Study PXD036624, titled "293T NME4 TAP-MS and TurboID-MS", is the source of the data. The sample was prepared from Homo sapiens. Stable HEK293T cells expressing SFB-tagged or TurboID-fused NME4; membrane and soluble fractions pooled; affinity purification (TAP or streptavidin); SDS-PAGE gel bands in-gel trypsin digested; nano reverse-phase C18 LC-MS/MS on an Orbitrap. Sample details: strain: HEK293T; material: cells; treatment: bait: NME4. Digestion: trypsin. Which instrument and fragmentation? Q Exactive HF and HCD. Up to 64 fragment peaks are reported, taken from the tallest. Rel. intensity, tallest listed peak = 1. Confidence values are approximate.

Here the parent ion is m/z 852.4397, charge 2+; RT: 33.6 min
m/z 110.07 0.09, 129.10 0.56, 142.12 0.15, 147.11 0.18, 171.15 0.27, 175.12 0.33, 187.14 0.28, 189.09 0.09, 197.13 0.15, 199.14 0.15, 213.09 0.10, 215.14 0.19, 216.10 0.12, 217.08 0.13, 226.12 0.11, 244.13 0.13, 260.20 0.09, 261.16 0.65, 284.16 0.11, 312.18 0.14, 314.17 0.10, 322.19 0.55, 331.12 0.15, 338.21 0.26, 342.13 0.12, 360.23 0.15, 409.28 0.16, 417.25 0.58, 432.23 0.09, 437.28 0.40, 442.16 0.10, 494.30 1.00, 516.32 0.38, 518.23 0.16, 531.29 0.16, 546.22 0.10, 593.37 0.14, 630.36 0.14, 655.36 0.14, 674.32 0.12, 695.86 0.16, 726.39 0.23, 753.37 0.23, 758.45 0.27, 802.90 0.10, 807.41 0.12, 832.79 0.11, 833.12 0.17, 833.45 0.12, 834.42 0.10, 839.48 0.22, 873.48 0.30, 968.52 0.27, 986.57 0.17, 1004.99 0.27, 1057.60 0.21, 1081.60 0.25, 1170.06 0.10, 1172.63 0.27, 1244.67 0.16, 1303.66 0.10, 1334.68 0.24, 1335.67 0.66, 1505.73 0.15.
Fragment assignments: a2 171.15; y1 175.12; b2 199.14; b3 314.17; y4 531.29; y5 630.36; y12 2+ 695.86; y13 2+ 753.37; y6 758.45; y14 2+ 802.90; y7 873.48; y8 986.57; y9 1057.60; y10 1172.63; y11 1303.66; y13 1505.73
Best candidate: VVDSMDALDKVVQER, probability 99%
Error: +5.2 ppm | Bonds covered: 12 of 14 | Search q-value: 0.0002 | Protein: Large ribosomal subunit protein uL29m (MRPL47, Q9HD33) | Protein's organism: Homo sapiens | Neutral mass: 1702.865 Da | Order not shown by the fragments: V12-E14